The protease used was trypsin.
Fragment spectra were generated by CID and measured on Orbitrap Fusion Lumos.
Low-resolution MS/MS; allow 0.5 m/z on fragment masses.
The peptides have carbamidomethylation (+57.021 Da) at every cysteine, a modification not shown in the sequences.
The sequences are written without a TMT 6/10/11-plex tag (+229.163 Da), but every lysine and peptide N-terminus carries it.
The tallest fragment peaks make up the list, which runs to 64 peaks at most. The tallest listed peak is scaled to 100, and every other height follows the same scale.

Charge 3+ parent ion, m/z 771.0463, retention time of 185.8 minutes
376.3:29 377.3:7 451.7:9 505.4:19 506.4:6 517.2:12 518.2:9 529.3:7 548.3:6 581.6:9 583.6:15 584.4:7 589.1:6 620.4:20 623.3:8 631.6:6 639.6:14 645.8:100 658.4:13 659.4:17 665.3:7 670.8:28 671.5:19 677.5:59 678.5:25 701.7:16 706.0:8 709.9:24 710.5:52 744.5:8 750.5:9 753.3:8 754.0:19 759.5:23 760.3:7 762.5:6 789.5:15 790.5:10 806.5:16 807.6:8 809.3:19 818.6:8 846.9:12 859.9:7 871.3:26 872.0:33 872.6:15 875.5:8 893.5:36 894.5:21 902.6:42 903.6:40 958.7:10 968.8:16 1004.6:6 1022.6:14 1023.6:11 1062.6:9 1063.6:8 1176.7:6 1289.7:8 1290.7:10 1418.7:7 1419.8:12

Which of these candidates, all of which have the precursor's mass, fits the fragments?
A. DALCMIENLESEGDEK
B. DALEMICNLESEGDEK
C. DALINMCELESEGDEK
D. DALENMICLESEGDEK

DALEMICNLESEGDEK (B).

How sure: 99%
Matched peaks:
* 376.3 = y1+
* 377.3 = y1+ isotope
* 505.4 = y2+
* 506.4 = y2+ isotope
* 529.3 = b3+
* 589.1 = b8++
* 620.4 = y3+
* 645.8 = b9++
* 658.4 = b4+
* 659.4 = y4-H2O+
* 677.5 = y4+
* 678.5 = y4+ isotope
* 709.9 = b10++
* 744.5 = b11-H2O++
* 789.5 = b5+
* 806.5 = y5+
* 807.6 = y5+ isotope
* 875.5 = y6-H2O+
* 893.5 = y6+
* 894.5 = y6+ isotope
* 902.6 = b6+
* 968.8 = b15++
* 1004.6 = y7-H2O+
* 1022.6 = y7+
* 1023.6 = y7+ isotope
* 1062.6 = b7+
* 1176.7 = b8+
* 1289.7 = b9+
* 1418.7 = b10+